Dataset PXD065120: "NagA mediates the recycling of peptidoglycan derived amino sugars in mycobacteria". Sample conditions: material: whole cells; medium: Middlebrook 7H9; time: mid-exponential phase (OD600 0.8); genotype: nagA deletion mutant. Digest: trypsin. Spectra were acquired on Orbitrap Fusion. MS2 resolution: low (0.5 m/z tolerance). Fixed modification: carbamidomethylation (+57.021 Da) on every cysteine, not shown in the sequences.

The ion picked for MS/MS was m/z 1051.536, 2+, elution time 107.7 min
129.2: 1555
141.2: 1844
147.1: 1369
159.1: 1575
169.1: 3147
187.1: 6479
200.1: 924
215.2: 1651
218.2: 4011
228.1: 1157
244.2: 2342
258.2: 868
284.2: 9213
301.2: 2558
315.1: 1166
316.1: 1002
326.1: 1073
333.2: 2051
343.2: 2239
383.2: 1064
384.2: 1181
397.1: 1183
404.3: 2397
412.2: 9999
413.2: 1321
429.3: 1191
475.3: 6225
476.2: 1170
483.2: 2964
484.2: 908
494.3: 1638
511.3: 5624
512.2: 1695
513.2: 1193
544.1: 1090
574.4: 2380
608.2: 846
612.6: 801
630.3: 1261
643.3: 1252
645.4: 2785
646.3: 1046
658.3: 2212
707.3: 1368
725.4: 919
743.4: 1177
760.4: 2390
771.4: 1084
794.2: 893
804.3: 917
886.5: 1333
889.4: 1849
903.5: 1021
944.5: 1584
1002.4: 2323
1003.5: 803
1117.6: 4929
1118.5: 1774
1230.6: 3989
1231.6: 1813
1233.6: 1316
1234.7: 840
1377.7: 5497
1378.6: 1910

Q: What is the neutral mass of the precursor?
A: A neutral mass of 2101.057 Da follows from (m/z − 1.00728) × 2.

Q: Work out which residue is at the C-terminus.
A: That is lysine (K).

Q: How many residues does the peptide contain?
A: Its length is 20 residues.

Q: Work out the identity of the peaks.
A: {"129.2": "y1-H2O", "147.1": "y1", "187.1": "a2", "200.1": "y2-H2O", "215.2": "b2", "218.2": "y2", "284.2": "a3", "315.1": "y3-H2O", "333.2": "y3", "383.2": "b4", "404.3": "y4", "475.3": "y5", "476.2": "y5 13C", "574.4": "y6", "608.2": "b6-H2O", "645.4": "y7", "646.3": "y7 13C", "707.3": "b7-H2O", "725.4": "b7", "743.4": "y8-NH3", "760.4": "y8", "889.4": "y9", "944.5": "y18++", "1002.4": "y10", "1003.5": "y10 13C", "1117.6": "y11", "1118.5": "y11 13C", "1230.6": "y12", "1231.6": "y12 13C", "1377.7": "y13", "1378.6": "y13 13C"}

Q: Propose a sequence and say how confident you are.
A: TLPADQVFLDLEDAVAADAK
Match confidence: very high

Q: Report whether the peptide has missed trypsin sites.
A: None.

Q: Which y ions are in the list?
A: y1, y2, y3, y4, y5, y6, y7, y8, y9, y10, y11, y12, y13 and y18.

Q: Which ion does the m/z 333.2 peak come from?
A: The identity of the m/z 333.2 peak is y3: the last 3 residues (DAK), charge 1+.

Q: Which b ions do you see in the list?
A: b2, b4 and b7.